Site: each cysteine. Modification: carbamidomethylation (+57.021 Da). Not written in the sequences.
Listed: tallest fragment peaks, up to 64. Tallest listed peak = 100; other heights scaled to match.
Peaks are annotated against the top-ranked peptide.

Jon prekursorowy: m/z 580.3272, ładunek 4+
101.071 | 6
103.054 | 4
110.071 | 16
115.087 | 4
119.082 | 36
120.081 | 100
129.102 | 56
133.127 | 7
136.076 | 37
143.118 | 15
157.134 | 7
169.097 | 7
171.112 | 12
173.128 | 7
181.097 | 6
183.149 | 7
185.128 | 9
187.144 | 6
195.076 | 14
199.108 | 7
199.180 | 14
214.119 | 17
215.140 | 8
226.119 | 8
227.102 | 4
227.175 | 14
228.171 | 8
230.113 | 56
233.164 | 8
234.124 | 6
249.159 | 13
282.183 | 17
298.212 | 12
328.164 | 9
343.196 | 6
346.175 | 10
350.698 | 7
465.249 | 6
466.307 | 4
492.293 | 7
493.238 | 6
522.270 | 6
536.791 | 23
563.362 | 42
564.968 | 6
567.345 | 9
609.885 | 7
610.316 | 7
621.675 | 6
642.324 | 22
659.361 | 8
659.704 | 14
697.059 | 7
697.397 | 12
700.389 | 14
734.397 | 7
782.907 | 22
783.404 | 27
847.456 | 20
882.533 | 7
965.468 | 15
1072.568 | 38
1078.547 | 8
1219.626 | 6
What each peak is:
ion	m/z
y4	492.293
y6	700.389
y6++	350.698
y7	847.456
y9	1072.568
y9++	536.791
y10	1219.626
y10++	610.316
y13++	782.907
y13+++	522.270
y14+++	564.968
y16+++	621.675
y17+++	659.361
y18+++	697.059
b2	230.113
b3	343.196
internal-IIA	298.212
internal-PTF-H2O	328.164
internal-PTF	346.175
Imm-Q	101.071
Imm-H	110.071
Imm-F	120.081
y18+++ isotope	697.397
y13++ isotope	783.404
Call: TQIIAVKPTFFPQFHAFGLR (99%)
Mods: none; Chemical formula: C113H168N28O25; Calculated mass: 2317.2735 Da; Precursor mass error: +2.6 ppm; Share of listed intensity explained: 46%; Bond coverage: 10 of 19; Source protein: SWI/SNF-related matrix-associated actin-dependent regulator of chromatin subfamily A-like protein 1 (SMARCAL1, Q9NZC9); Residues: 592-611; Protein's organism: Homo sapiens; Neutral mass: 2317.280 Da

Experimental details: Sample from Homo sapiens. Recorded for this sample: extract: diGly (K-epsilon-GG) ubiquitin remnant enrichment; method: triplex SILAC (light/medium/heavy), basic reversed-phase fractionation, Q Exactive; silac mix: light DMSO, medium lenalidomide 1 uM, heavy lenalidomide 10 uM; fraction: 5. The fragments were produced by HCD.